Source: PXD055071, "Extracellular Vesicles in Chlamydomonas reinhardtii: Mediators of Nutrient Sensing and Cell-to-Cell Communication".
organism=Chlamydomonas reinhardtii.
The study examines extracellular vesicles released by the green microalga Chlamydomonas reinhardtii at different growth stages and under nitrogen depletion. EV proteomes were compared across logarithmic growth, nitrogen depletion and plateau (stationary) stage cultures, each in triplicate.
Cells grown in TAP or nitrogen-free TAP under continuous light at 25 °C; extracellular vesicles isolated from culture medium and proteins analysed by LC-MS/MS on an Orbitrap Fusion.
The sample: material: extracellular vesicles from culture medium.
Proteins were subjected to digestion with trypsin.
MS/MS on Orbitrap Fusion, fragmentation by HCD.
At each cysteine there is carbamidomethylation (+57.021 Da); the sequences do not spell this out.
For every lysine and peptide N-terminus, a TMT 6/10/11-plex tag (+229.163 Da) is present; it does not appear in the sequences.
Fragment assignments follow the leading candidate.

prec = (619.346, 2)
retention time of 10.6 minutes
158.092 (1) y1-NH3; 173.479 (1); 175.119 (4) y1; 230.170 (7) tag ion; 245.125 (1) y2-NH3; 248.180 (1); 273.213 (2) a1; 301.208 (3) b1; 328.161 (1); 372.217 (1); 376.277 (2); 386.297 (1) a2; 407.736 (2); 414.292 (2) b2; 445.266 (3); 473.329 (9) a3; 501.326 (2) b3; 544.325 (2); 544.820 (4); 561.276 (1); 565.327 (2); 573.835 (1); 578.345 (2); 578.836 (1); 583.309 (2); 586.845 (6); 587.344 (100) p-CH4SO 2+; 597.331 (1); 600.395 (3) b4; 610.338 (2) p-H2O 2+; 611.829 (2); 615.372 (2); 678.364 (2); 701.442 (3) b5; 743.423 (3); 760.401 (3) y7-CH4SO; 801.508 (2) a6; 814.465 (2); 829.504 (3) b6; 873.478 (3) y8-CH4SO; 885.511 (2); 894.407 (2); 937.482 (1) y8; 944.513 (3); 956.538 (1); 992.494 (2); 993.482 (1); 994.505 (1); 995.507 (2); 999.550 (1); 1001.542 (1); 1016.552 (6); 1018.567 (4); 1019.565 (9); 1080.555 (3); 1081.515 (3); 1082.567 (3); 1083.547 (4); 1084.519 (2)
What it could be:
1) AISVTQM(+15.99)SR [0.90]
Calculated mass: 1236.6699 Da
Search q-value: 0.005
From protein: threonine--tRNA ligase (CHLRE_06g273300v5, A0A2K3DNH7)
Position in protein: 237-245
Protein's organism: Chlamydomonas reinhardtii